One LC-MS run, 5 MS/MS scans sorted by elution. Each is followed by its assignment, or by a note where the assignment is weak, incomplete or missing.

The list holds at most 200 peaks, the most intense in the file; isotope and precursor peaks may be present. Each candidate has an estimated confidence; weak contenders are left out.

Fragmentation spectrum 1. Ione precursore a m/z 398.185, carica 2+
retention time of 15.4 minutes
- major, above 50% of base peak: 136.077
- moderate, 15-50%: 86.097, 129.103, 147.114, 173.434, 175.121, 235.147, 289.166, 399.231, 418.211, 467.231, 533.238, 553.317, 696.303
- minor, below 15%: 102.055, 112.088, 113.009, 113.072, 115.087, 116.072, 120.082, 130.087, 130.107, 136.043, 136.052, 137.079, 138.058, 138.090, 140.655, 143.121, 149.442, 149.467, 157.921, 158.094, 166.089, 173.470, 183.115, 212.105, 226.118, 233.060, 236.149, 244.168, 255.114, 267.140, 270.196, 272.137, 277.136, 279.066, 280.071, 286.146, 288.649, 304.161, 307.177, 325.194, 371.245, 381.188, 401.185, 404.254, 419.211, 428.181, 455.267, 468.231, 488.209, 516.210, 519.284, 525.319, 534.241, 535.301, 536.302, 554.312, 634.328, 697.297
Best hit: no peptide assigned

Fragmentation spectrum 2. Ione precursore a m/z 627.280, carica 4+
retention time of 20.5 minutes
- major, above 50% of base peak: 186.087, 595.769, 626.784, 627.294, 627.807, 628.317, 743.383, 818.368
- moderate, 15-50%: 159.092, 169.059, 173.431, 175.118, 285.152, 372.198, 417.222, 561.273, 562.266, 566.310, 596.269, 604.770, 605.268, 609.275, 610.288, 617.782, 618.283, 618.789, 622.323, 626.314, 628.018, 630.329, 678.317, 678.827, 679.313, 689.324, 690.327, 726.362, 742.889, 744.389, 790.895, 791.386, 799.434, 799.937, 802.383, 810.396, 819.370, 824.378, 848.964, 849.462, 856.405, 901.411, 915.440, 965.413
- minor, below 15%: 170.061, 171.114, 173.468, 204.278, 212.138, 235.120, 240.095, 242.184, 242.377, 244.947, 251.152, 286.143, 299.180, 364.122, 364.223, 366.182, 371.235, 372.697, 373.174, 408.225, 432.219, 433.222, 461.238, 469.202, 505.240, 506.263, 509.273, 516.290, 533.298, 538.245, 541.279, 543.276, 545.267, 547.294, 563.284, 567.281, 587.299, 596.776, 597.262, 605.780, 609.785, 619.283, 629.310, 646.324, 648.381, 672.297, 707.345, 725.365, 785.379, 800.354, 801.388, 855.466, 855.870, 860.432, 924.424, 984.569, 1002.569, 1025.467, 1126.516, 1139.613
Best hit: LKEVHEGQATM(+15.99)DWM(+15.99)EQEQER 99%
Mods: oxidation on M11 and oxidation on M14
Peak annotations:
- 175.118: y1
- 432.219: y3
- 561.273: y4
- 689.324: y5
- 818.368: y6
- 965.413: y7
- 242.184: b2
- 371.235: b3
- 461.238: b8 2+
- 547.294: b10 2+
- 678.317: b12 2+
- 672.297: y5-NH3
- 800.354: y6-H2O
- 901.411: y7-CH4SO
- 159.092: immonium W
- 690.327: y5 isotope
- 819.370: y6 isotope

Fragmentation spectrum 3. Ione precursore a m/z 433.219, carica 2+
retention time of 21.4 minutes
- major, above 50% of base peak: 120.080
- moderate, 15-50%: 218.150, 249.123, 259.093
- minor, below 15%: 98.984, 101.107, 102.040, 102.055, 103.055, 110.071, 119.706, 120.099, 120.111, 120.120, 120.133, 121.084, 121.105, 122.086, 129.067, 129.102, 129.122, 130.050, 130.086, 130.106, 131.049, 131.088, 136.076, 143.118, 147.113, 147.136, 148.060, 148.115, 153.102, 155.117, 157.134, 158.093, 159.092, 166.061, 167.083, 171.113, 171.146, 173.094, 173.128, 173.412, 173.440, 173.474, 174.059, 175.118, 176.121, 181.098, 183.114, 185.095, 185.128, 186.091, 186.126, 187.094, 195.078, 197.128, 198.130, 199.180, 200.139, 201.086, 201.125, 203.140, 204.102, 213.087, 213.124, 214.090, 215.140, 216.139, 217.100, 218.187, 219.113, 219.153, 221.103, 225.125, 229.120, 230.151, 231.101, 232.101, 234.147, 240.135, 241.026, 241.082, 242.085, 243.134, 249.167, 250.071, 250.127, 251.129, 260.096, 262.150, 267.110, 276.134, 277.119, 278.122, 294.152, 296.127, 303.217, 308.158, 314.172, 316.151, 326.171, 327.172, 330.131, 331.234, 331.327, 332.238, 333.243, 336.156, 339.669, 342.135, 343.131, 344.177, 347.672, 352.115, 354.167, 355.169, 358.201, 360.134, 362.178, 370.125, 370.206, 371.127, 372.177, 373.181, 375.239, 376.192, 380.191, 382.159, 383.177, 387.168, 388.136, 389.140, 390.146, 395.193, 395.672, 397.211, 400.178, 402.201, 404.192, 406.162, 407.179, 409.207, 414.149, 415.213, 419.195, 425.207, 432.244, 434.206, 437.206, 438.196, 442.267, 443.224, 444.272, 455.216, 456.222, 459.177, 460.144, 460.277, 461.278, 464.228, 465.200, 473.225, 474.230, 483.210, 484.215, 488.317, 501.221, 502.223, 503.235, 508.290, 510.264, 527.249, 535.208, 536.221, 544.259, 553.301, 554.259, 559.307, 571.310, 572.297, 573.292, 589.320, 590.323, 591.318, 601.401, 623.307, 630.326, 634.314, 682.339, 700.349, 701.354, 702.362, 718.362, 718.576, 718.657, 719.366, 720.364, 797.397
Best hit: FEEEIAK 98%
Mods: none
Peak annotations:
- 147.113: y1
- 218.150: y2
- 331.234: y3
- 460.277: y4
- 589.320: y5
- 718.362: y6
- 277.119: b2
- 406.162: b3
- 535.208: b4
- 129.102: y1-H2O
- 130.086: y1-NH3
- 200.139: y2-H2O
- 201.125: y2-NH3
- 442.267: y4-H2O
- 571.310: y5-H2O
- 572.297: y5-NH3
- 700.349: y6-H2O
- 249.123: a2
- 157.134: int IA-CO
- 185.128: int IA
- 215.140: int EI-CO
- 225.125: int EI-H2O
- 241.082: int EE-H2O
- 243.134: int EI
- 259.093: int EE
- 314.172: int EIA
- 354.167: int EEI-H2O
- 370.125: int EEE-H2O
- 372.177: int EEI
- 388.136: int EEE
- 501.221: int EEEI
- 101.107: immonium K
- 102.055: immonium E
- 120.080: immonium F
- 131.088: y1-NH3 isotope
- 148.115: y1 isotope
- 219.153: y2 isotope
- 242.085: int EE-H2O isotope
- 250.127: a2 isotope
- 251.129: a2 2nd isotope
- 260.096: int EE isotope
- 278.122: b2 isotope
- 332.238: y3 isotope
- 333.243: y3 2nd isotope
- 355.169: int EEI-H2O isotope
- 371.127: int EEE-H2O isotope
- 373.181: int EEI isotope
- 389.140: int EEE isotope
- 390.146: int EEE 2nd isotope
- 461.278: y4 isotope
- 502.223: int EEEI isotope
- 590.323: y5 isotope
- 701.354: y6-H2O isotope
- 702.362: y6-H2O 2nd isotope
- 719.366: y6 isotope
- 720.364: y6 2nd isotope

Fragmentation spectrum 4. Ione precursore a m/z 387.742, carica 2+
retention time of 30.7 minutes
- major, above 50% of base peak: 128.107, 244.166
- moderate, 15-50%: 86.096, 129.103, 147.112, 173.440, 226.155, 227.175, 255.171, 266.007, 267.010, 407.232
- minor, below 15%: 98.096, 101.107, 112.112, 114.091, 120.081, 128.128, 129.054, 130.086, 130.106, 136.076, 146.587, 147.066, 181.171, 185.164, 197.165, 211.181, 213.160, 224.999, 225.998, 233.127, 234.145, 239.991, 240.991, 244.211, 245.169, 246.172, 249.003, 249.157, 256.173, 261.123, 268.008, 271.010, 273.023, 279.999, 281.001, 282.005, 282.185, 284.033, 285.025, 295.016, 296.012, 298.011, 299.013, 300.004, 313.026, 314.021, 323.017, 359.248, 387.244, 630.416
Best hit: unassigned

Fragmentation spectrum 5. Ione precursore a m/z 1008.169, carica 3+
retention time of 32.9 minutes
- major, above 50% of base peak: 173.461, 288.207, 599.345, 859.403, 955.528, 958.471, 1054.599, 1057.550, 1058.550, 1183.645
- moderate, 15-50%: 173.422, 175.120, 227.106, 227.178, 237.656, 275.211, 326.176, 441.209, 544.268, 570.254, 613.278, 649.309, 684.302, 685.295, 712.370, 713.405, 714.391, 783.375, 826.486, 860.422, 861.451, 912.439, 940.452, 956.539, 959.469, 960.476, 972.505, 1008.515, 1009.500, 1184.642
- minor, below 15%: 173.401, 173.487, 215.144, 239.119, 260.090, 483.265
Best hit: HTSFASVEVVPEVDENVEVEINPVDIR 90%
Mods: none
Peak annotations:
- 175.120: y1
- 288.207: y2
- 713.405: y6
- 826.486: y7
- 955.528: y8
- 1054.599: y9
- 1183.645: y10
- 239.119: b2
- 859.403: b8
- 958.471: b9
- 1057.550: b10
- 861.451: y15-H2O 2+
- 613.278: b6-H2O
- 940.452: b9-H2O
- 227.106: int PE
- 326.176: int VPE
- 956.539: y8 isotope
- 959.469: b9 isotope
- 960.476: b9 2nd isotope
- 1058.550: b10 isotope
- 1184.642: y10 isotope

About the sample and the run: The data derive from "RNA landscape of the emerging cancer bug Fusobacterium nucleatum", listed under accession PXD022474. Sampled organism(s): Fusobacterium nucleatum subsp. nucleatum ATCC 23726. Conditions of this sample: strain: ATCC 23726. The peptides result from digestion with trypsin. MS2 spectra: HCD, acquired on Orbitrap Fusion.